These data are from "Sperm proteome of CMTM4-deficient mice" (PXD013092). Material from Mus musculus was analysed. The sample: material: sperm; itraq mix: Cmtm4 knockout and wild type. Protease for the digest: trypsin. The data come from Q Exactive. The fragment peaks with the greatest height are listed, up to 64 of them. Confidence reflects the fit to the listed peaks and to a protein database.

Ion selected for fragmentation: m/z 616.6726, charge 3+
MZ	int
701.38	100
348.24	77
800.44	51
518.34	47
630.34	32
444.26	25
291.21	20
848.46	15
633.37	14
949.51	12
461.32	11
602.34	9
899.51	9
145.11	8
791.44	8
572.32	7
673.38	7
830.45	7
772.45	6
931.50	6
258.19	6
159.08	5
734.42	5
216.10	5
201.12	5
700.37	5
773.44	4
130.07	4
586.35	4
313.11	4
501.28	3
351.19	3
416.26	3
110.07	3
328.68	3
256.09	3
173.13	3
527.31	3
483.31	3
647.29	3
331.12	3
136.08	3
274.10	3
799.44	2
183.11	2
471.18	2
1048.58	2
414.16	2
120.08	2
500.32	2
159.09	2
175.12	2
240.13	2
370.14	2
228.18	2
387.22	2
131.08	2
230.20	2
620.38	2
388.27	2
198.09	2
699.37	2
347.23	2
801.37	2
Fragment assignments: 701.38: b5 | 348.24: y2 | 800.44: b6 | 518.34: y4 | 630.34: b4 | 444.26: b3 | 291.21: y1 | 848.46: y8 | 633.37: y5 | 949.51: y9 | 461.32: y3 | 602.34: a4 | 899.51: b7 | 145.11: whole tag | 791.44: y7 | 673.38: a5 | 830.45: y8-H2O | 772.45: a6 | 931.50: y9-H2O | 258.19: b1 | 159.08: internal-TG | 734.42: y6 | 216.10: internal-TGG | 201.12: internal-VT | 416.26: a3 | 256.09: internal-GTD-H2O | 173.13: internal-VT-CO | 331.12: internal-GGTD | 274.10: internal-GTD | 183.11: internal-VT-H2O | 1048.58: y10 | 159.09: imm. W | 387.22: y7-H2O²⁺ | 131.08: internal-TG-CO | 230.20: a1 | 198.09: internal-TGG-H2O
Potential peptides:
- [iTRAQ4plex]-LGEWAVVTGGTDGIGK[iTRAQ4plex] [high]
PTMs: an iTRAQ 4-plex tag on the N-terminus and an iTRAQ 4-plex tag on K16; Monoisotopic mass: 1847.0032 Da; Precursor mass error: -3.9 ppm; Explained intensity: 86%; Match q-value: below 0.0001; Neutral mass: 1846.996 Da; Residues the ladder does not order: G2-E3